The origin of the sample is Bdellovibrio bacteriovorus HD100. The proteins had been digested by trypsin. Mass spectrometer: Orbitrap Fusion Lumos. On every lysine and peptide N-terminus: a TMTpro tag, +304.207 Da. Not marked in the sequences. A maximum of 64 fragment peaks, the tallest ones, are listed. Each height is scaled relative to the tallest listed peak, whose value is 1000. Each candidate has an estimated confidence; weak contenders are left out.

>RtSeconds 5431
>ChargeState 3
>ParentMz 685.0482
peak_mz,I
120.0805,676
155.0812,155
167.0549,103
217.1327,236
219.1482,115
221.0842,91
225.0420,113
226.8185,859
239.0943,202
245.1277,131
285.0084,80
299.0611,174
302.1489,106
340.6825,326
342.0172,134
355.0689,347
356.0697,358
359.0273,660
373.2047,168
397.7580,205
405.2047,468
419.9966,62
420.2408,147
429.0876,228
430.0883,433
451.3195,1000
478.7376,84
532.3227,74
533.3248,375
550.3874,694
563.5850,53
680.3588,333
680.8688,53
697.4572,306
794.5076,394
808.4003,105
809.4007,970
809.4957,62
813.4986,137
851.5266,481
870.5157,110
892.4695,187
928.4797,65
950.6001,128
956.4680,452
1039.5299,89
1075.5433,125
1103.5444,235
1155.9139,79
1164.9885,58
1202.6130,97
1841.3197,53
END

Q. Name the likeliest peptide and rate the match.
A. DIM[Oxidation]EFFVGPFVK [99%]

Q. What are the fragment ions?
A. 120.0805 (F immonium), 155.0812 (int(GP)), 217.1327 (int(PF-CO)), 245.1277 (int(PF)), 302.1489 (int(GPF)), 397.7580 (y4++), 420.2408 (b1), 451.3195 (y1), 533.3248 (b2), 550.3874 (y2), 680.3588 (b3), 697.4572 (y3), 794.5076 (y4), 809.4007 (b4), 851.5266 (y5), 892.4695 (b5-CH4SO), 928.4797 (a5), 950.6001 (y6), 956.4680 (b5), 1075.5433 (a6), 1103.5444 (b6), 1202.6130 (b7)

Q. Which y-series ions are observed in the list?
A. y1, y2, y3, y4, y5 and y6.

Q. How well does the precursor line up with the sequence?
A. Calculation gives m/z 685.0490, hence an error of -1.1 ppm.

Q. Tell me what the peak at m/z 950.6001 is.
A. m/z 950.6001 = y6; the last 6 residues (VGPFVK), charge 1+.